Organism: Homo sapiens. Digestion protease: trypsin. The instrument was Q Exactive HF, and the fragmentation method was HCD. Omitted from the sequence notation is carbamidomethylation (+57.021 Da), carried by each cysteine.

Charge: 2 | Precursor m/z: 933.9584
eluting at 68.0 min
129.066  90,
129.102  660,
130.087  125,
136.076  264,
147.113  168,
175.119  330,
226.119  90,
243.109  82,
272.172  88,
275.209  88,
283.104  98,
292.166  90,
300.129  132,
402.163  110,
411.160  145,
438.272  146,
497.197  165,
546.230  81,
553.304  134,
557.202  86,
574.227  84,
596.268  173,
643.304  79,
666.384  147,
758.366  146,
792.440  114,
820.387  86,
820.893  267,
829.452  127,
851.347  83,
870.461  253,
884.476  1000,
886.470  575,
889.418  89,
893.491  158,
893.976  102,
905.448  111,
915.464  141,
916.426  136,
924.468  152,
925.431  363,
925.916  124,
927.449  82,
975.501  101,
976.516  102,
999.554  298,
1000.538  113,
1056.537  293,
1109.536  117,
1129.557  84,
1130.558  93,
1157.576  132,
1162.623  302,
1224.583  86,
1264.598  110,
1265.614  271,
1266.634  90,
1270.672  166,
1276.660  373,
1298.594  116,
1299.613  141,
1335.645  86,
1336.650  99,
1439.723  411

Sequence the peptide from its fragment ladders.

The uncharged mass of the precursor at m/z 933.9584 (2+) is 1865.902 Da.

y series, C-terminal end first, starting from the mass of water plus a proton (19.018):
y1 147.113: +128.095 = K
y2 275.209: +128.096 = K
y3 438.272: +163.063 = Y
y4 553.304: +115.032 = D
y5 666.384: +113.080 = L/I
y6 829.452: +163.068 = Y
y7 886.470: +57.018 = G
y8 999.554: +113.084 = L/I
y9 1162.623: +163.069 = Y
y10 1276.660: +114.037 = N
y11 1439.723: +163.063 = Y
Mass difference, last y ion to MH+: 427.19 = an unassigned stretch

b series (read from the N-terminus; start 1.007, a proton):
b? 129.066: +128.059 = a gap that fits Q, or A + G (order open)
b? 300.129: +171.063 = a gap that fits G + N (order open)

Across the two ladders, b 300.129 to the complement of y 1439.723: 128.06 = Q

Result: [128.059][171.063]QYNYLGYLDYKK, incomplete where a mass is shown. Read L as L or I.

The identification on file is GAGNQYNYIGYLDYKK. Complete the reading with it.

GA accounts for the 128.059 gap (calc. 128.059).
GN accounts for the 171.063 gap (calc. 171.064).
The whole peptide comes to 1865.895 Da, against 1865.902 measured.

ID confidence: 99%
Ions assigned: 129.066 b2, 129.102 y1-H2O, 130.087 y1-NH3, 136.076 imm(Y), 147.113 y1, 243.109 int. AGN, 275.209 y2, 283.104 b4-NH3, 300.129 b4, 411.160 b5-NH3, 438.272 y3, 553.304 y4, 574.227 b6-NH3, 666.384 y5, 829.452 y6, 886.470 y7, 905.448 y15^2+, 999.554 y8, 1162.623 y9, 1276.660 y10, 1439.723 y11